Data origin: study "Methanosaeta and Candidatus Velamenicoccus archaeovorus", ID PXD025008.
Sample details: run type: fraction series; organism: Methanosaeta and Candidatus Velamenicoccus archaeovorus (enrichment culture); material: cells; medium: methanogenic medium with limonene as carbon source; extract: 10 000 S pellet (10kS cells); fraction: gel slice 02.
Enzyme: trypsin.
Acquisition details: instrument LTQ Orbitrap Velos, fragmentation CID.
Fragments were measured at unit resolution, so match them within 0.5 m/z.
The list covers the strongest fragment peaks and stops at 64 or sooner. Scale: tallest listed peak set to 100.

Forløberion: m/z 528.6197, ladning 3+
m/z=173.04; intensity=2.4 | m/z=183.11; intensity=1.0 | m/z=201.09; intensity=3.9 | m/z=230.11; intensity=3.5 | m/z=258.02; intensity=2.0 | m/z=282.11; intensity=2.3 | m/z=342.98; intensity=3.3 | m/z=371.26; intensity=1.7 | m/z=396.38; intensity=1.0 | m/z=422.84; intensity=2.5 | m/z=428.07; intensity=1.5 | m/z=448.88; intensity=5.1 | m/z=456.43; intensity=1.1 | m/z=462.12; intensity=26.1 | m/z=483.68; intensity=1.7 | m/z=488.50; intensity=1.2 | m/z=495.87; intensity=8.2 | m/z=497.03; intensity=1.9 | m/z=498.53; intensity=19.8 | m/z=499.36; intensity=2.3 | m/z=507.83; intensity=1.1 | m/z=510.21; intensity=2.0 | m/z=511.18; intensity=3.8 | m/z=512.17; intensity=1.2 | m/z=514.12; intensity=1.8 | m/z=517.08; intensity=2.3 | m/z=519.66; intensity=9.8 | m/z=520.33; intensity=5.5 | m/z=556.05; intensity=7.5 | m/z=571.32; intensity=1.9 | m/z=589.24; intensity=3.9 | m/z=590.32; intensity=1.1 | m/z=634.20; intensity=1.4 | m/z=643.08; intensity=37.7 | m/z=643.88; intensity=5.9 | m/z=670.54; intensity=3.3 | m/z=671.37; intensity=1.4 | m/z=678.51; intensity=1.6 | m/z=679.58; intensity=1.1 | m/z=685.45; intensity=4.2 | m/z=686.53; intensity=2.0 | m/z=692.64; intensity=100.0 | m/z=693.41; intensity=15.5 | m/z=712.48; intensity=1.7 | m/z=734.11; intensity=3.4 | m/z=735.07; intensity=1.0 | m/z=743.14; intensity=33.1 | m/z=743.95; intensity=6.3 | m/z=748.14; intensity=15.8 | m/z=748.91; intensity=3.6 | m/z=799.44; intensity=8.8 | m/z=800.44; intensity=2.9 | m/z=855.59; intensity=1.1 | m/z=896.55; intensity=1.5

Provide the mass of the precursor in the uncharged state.
Neutral mass = 3 × (m/z − 1.00728) = 1582.837 Da.

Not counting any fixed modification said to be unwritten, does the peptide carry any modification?
Yes, it carries propionamide on C4.

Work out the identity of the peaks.
230.11,y5++
342.98,y7++
799.44,y8+
448.88,y9++
498.53,y10++
643.08,y12++
692.64,y13++
462.12,y13+++
743.14,y14++
495.87,y14+++
589.24,b5+
282.11,b3-H2O+
173.04,a2+
590.32,b5+ isotope
800.44,y8+ isotope

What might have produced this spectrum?
* VTVC(+71.04)DVPDKPGIAAK (99%)

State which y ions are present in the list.
y5, y7, y8, y9, y10, y12, y13 and y14.